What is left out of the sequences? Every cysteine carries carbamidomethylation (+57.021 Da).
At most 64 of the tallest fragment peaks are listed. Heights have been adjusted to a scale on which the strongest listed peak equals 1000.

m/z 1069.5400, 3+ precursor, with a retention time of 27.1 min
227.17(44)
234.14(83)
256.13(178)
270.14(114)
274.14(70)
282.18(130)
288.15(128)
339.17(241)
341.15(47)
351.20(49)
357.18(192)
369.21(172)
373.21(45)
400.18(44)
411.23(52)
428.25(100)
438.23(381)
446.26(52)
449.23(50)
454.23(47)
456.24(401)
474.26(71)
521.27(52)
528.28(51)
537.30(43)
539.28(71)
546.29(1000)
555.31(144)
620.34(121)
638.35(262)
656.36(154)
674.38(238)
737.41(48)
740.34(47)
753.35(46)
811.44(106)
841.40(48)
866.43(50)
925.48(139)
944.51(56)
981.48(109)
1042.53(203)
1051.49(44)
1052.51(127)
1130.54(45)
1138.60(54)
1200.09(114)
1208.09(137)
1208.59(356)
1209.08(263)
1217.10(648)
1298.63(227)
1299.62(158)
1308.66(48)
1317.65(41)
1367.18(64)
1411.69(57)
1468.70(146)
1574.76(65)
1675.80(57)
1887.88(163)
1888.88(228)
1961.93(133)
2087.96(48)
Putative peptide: SLSSVVTVPSSSLGTQTYICNVNHKPSNTK with an M+1 precursor
Match confidence: fairly confident, 85%
Alternative assignments: something unlisted [doubtful, 15%]
Elemental formula: C136H225N39O48S; Explained intensity: 62%; Observed mass: 3205.598 Da (M+1 peak)
Labelled peaks: 449.23 y4, 546.29 y5, 811.44 y7, 925.48 y8, 1138.60 y10, 1298.63 y11, 1411.69 y12, 1574.76 y13, 1675.80 y14, 1961.93 y17, 981.48 y17^2+, 1217.10 y22^2+, 288.15 b3, 474.26 b5, 674.38 b7, 528.28 y5-H2O, 454.23 y8-H2O^2+, 1887.88 y16-NH3, 1208.09 y22-H2O^2+, 1208.59 y22-NH3^2+, 1308.66 y24-NH3^2+, 270.14 b3-H2O, 357.18 b4-H2O, 456.24 b5-H2O, 555.31 b6-H2O, 656.36 b7-H2O, 446.26 a5, 256.13 internal SSV-H2O, 274.14 internal SSV, 373.21 internal SSVV, 400.18 internal PSNT, 1888.88 y16-NH3 13C

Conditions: Derived from Homo sapiens. Conditions of this sample: material: lung tissue; clinical group: lung squamous cell carcinoma tumor; method: label-free LC-MS/MS, Q Exactive, basic reversed-phase fractionation; fraction: bRPLC fraction 10. Method used for fragmentation: HCD.